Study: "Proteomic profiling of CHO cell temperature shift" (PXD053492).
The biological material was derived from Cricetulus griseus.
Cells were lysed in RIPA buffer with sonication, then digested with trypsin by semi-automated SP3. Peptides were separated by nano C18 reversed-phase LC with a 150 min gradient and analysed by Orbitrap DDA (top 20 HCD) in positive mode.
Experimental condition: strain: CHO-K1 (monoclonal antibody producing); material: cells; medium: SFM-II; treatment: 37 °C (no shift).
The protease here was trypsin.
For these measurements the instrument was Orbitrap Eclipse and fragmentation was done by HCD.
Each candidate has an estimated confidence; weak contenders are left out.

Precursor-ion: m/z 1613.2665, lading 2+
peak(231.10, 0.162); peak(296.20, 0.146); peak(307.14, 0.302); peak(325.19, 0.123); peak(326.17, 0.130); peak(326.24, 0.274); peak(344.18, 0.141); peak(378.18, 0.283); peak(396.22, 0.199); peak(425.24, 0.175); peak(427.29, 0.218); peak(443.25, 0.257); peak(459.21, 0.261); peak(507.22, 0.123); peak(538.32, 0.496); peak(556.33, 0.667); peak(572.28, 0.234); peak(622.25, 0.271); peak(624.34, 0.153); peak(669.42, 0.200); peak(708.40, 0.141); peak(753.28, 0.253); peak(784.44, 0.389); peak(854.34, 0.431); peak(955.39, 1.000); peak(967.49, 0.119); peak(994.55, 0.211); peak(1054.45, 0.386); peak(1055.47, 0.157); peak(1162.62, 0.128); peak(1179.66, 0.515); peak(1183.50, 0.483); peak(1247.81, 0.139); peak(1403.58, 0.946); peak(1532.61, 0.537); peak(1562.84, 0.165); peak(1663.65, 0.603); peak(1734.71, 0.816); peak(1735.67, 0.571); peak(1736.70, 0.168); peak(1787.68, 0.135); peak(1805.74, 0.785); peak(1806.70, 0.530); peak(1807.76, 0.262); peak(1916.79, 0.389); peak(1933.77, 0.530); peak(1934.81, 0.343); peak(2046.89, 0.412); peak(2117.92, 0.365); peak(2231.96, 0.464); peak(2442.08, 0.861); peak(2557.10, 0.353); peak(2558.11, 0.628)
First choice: VIITEIDPINALQAAMEGYEVTTMDEAC[Carbamidomethyl]K
Probability: 0.99
Formula: C138H225N33O49S3 | Bonds covered: 23 of 28 | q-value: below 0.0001 | Protein: Adenosylhomocysteinase (Ahcy, G3HAN8) | Residues: 239-267 | Species: Cricetulus griseus
Peaks accounted for:
955.39,y8
1403.58,y12
2442.08,y22
1734.71,y15
1805.74,y16
556.33,b5
2558.11,y23 13C
1663.65,y14
1532.61,y13
1933.77,y17
1179.66,b11
538.32,b5-H2O
1183.50,y10
2231.96,y20
854.34,y7
2046.89,y18
784.44,b7
1916.79,y17-NH3
1054.45,y9
2117.92,y19
2557.10,y23
307.14,y2
378.18,y3
326.24,b3
622.25,y5
459.21,internal TEID
753.28,y6
427.29,b4
669.42,b6
396.22,internal PINA
231.10,internal TE
344.18,internal ITE
326.17,internal IDP
1162.62,b11-NH3
325.19,internal PIN
507.22,y4